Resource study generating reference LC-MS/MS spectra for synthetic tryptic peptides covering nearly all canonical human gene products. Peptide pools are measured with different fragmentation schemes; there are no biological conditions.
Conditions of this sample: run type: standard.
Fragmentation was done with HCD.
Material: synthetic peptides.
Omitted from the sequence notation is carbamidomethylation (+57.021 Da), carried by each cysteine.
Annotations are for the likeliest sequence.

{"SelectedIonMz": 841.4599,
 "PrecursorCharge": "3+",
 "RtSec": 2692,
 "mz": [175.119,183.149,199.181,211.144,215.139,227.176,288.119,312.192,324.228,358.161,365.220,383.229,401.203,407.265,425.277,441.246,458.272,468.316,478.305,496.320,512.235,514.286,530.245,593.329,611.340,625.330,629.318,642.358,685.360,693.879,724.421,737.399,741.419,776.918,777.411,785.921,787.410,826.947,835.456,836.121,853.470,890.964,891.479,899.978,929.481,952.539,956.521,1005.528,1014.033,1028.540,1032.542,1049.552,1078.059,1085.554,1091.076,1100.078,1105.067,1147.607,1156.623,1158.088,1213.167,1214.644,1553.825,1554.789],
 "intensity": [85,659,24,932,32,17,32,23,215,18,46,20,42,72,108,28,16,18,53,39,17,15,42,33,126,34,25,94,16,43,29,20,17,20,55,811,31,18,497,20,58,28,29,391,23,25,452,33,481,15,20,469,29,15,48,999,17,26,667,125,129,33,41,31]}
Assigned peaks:
y1 +R	175.119
y4 +PSV	458.272
y6 +PS	642.358
y7 +V	741.419
y9 +YQ	1032.542
y12^2 +PTR	693.879
y13^2 +S	737.399
y14^2 +P	785.921
y15^2 +V	835.456
y16^2 +E	899.978
y17^2 +L	956.521
y18^2 +D	1014.033
y19^2 +A	1049.552
y20^2 +T	1100.078
y21^2 +I	1156.623
y22^2 +L	1213.167
b2 +PL	211.144
b3 +I	324.228
b4 +T	425.277
b6 +AD	611.340
b7 +L	724.421
b8 +E	853.470
b9 +V	952.539
b16^2	891.479
y4-17	441.246
y6-17	625.330
y12-17^2	685.360
y14-17	1553.825
y14-18^2	776.918
y14-17^2	777.411
y15-17^2	826.947
y16-18^2	890.964
y18-17^2	1005.528
y20-18^2	1091.076
y21-18^2	1147.607
b4-18	407.265
b5-18	478.305
b6-18	593.329
a2	183.149
LI-28 internal	199.181
IT internal	215.139
LI internal	227.176
TAD internal	288.119
DLE internal	358.161
ITAD internal	401.203
Hits:
  PLITADLEVPSPTRYQVPSPSVR: 99%
PTMs: none
Formula: C113H184N30O35
Share of listed intensity explained: 93%
Precursor neutral mass: 2521.358 Da
Residues whose order the peaks leave open: P12-R14, Y15-Q16, P18-S19, P20-V22